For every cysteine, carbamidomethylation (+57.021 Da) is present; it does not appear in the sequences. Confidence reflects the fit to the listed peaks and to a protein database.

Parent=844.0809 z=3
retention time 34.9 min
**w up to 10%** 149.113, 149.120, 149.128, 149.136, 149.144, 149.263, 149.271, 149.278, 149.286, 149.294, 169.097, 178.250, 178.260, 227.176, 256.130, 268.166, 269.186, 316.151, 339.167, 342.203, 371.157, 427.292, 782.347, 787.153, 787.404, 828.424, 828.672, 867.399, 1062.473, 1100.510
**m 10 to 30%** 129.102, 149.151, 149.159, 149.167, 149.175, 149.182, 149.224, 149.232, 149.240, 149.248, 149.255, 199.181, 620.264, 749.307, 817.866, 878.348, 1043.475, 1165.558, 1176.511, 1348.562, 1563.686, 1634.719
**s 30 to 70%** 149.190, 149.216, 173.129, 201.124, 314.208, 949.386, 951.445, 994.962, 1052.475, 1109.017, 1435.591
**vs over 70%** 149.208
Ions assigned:
y5	620.264
y6	749.307
y7	878.348
y8	949.386
y9	1062.473
y10	1176.511
y12	1348.562
y13	1435.591
y14	1563.686
y14++	782.347
y15	1634.719
y15++	817.866
y16++	867.399
y18++	951.445
y19++	994.962
y20++	1052.475
y21++	1109.017
y22++	1165.558
b2	201.124
b3	314.208
b4	427.292
y20-H2O++	1043.475
y21-NH3++	1100.510
a2	173.129
int(PA)	169.097
int(LL-CO)	199.181
int(LL)	227.176
int(SPA)	256.130
int(PAV)	268.166
int(LDS)	316.151
int(LLD)	342.203
int(DSPA)	371.157
Peptide matches: {"SLLLDSPAVAKSGDNLAEENSRDE": "99%"}
Formula: C104H172N30O43 | Precursor mass error: +0.6 ppm | Explained intensity: 56% | Cleavages seen: 16 of 23 | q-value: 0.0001 | Organism: Homo sapiens | Measured neutral mass: 2529.221 Da | Residues whose order the peaks leave open: S1-L2, P7-A8, G13-D14, N20-E24

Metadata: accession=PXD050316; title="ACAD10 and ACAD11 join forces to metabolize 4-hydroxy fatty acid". Sample: Homo sapiens. HA/SBP-tagged ACAD10 affinity-purified from HepG2 lysate with anti-HA or streptavidin beads; S-Trap digestion with trypsin/LysC; nano-LC reversed-phase C18 gradient; Orbitrap Fusion Lumos DDA with HCD, Orbitrap MS1/MS2; Proteome Discoverer Sequest search. The sample: material: cell lysate affinity pull-down; extract: anti-HA pull-down. Precursors were fragmented using HCD; instrument: Orbitrap Fusion Lumos.